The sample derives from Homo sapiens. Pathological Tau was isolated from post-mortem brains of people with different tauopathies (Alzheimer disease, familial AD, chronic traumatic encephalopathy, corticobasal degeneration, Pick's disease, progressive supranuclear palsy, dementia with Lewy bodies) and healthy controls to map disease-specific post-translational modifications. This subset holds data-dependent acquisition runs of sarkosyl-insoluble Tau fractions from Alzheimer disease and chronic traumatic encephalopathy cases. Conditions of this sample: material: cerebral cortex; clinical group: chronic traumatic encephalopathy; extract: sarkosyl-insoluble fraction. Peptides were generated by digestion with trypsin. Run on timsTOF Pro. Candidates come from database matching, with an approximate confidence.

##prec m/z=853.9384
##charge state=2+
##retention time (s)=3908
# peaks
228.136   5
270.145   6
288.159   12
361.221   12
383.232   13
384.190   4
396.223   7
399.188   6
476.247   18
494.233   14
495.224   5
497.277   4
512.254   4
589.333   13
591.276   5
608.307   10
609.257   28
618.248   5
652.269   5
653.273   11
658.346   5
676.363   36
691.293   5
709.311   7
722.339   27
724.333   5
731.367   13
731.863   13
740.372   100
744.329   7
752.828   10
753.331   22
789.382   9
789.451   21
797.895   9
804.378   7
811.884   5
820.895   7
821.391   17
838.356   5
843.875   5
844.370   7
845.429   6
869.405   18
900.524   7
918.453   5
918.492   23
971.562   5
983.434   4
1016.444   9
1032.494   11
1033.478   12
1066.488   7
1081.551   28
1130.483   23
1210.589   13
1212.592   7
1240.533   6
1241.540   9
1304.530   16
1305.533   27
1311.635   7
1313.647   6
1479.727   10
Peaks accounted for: b2 = 228.136 | internal-PAT = 270.145 | y3 = 361.221 | internal-NPAT = 384.190 | b4 = 396.223 | internal-PATE = 399.188 | y4 = 476.247 | b5 = 497.277 | y5 = 589.333 | b6-H2O = 608.307 | y6-H2O = 658.346 | y6 = 676.363 | internal-PATEYE = 691.293 | y13-H2O++ = 731.367 | y13-NH3++ = 731.863 | y13++ = 740.372 | b7 = 789.382 | y7 = 789.451 | prec-NH3++ = 845.429 | y8 = 918.492 | y9 = 1081.551 | y10 = 1210.589 | y11 = 1311.635 | y13 = 1479.727
What it could be: {"LNPATEYEISLN[Deamidated]SVR": 0.99}
Elemental formula: C74H119N19O27 | Bond coverage: 10 of 14 | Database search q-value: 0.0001 | Taxon: Homo sapiens | Precursor neutral mass: 1705.862 Da | Residues the ladder does not order: L1-N2, P3-A4, S13-R15